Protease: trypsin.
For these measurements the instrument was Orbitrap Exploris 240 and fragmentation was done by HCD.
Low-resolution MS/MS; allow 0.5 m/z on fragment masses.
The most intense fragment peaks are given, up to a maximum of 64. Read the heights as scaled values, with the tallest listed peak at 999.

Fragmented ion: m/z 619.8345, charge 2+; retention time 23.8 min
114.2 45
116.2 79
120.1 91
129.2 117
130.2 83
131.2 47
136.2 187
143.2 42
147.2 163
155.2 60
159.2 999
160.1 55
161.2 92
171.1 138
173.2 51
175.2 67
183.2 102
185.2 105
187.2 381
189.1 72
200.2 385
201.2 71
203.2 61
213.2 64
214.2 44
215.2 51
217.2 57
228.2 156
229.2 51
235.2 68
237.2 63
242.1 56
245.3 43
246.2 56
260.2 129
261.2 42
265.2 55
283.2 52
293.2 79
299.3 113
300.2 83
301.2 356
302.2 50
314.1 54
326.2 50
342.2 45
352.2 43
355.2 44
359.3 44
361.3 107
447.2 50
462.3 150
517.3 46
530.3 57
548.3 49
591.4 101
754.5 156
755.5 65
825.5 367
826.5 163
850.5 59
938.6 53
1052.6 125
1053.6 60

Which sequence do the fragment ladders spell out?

Since the precursor at m/z 619.8345 has charge 2+, its neutral mass is 1237.654 Da.

y ladder as read from the C-terminus, with water plus a proton (19.018) as the base:
y1 147.2: +128.2 = K/Q
y2 260.2: +113.0 = L/I
y3 361.3: +101.1 = T
y4 462.3: +101.0 = T
y5 591.4: +129.1 = E
y6 754.5: +163.1 = Y
y7 825.5: +71.0 = A
y8 938.6: +113.1 = L/I
y9 1052.6: +114.0 = N
Subtracting the last y ion from MH+: 186.1 = a gap that could be W, or A + D, or E + G, or S + V

b series, read from the N-terminus, starting from a proton (1.007):
b? 187.2: +186.2 = a gap that could be W, or A + D, or E + G, or S + V
b? 301.2: +114.0 = N

Result: [gap 186.2]NLAYETTL(K/Q), incomplete where a mass is shown. Read L as L or I.

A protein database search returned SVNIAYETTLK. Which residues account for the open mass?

186.2: SV, 186.100 by calculation
Calculated mass 1237.655 Da; observed 1237.654 Da.

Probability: 99%
Explained peaks: 159.2 a2; 187.2 b2; 825.5 y7; 301.2 b3; 136.2 imm(Y); 147.2 y1; 826.5 y7 13C; 754.5 y6; 462.3 y4; 260.2 y2; 1052.6 y9; 129.2 y1-H2O; 361.3 y3; 591.4 y5; 755.5 y6 13C; 1053.6 y9 13C; 850.5 a8; 242.1 y2-H2O; 938.6 y8; 283.2 b3-H2O